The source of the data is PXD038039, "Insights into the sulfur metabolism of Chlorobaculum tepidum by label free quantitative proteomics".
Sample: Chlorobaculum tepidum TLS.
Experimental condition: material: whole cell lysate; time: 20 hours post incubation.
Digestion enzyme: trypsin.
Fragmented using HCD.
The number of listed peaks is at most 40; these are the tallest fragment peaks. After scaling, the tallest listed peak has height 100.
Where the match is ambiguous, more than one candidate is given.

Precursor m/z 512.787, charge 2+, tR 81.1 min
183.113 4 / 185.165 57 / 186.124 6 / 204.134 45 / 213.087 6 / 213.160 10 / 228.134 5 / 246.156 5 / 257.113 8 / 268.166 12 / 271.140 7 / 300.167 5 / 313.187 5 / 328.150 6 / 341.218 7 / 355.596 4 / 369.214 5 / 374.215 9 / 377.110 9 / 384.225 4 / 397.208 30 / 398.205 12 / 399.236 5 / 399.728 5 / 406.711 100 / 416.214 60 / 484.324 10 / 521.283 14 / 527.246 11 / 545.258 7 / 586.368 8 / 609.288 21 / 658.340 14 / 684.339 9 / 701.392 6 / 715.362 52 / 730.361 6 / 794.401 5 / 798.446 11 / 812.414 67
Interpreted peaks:
204.134,y2 +GK
416.214,y4 +PD
545.258,y5 +E
658.340,y6 +L
715.362,y7 +G
812.414,y8 +P
406.711,y8(2+)
213.160,b2 +VI
186.124,y2-18
398.205,y4-18
527.246,y5-18
794.401,y8-18
185.165,a2
213.087,PD internal
268.166,IPG internal
397.208,PGLE internal
609.288,PGLEPD internal
Match: VIPGLEPDGK
Est. probability: 0.99
Formula: C46H77N11O15
Cleavages seen: 6 of 9
From protein: Dihydrolipoyl dehydrogenase (lpd, Q8KCW2)
Residues: 155-164
Organism: Chlorobaculum tepidum
Precursor neutral mass: 1023.559 Da
Order not shown by the fragments: V1-I2, P7-D8, G9-K10